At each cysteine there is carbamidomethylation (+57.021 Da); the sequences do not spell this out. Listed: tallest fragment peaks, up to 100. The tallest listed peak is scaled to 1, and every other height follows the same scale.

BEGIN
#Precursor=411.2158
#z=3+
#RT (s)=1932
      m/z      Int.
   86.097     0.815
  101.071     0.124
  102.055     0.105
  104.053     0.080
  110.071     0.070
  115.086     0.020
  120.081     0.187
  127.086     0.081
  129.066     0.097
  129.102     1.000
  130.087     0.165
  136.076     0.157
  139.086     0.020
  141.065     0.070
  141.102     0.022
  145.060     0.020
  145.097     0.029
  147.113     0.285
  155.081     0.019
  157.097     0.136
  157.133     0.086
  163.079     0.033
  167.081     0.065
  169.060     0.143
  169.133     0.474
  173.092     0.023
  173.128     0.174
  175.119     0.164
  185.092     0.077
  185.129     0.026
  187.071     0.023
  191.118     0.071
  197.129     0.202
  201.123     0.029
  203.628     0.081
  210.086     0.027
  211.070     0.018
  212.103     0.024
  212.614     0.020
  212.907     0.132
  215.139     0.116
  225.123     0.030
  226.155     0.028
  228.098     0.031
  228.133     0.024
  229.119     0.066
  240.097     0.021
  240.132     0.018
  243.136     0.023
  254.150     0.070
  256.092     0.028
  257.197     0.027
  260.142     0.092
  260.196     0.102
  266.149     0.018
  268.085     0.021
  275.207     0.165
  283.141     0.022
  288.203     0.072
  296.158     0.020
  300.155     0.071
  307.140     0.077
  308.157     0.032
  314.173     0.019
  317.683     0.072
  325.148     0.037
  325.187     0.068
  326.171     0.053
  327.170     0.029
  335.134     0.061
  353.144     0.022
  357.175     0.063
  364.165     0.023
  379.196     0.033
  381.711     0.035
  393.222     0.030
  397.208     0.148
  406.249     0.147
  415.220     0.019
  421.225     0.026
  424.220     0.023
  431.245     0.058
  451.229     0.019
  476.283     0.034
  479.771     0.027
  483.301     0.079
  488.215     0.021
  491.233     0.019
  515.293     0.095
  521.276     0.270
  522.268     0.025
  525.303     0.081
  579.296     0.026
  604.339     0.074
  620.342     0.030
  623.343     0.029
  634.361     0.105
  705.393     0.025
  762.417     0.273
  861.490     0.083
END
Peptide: EGSPVGAIDMKK [secure, 99%]
PTMs: none; Theoretical neutral mass: 1230.6278 Da; Error: -1.8 ppm; Share of listed intensity explained: 49%; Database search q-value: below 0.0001; Order not fixed by the main ion series: E1-G2
Peak annotations: y1-H2O = 129.102 | immonium L/I = 86.097 | y1 = 147.113 | y7 = 762.417 | y4 = 521.276 | y1-NH3 = 130.087 | y2 = 275.207 | y3 = 406.249 | b2-H2O = 169.060 | y5 = 634.361 | a1 = 102.055 | y8 = 861.490 | y3²⁺ = 203.628 | immonium M = 104.053 | y5²⁺ = 317.683 | int AID = 300.155 | int PVG = 254.150 | int PVGA = 325.187 | int GAID = 357.175 | y8²⁺ = 431.245 | y7²⁺ = 381.711 | b3-H2O = 256.092 | y9²⁺ = 479.771 | y2-H2O = 257.197 | y6 = 705.393 | int VGA = 228.133 | b2 = 187.071 | b4-H2O = 353.144

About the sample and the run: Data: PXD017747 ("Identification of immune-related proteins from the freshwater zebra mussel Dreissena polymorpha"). The specimen is from Dreissena polymorpha. Digested with trypsin. The experiment used Q Exactive HF as its mass spectrometer.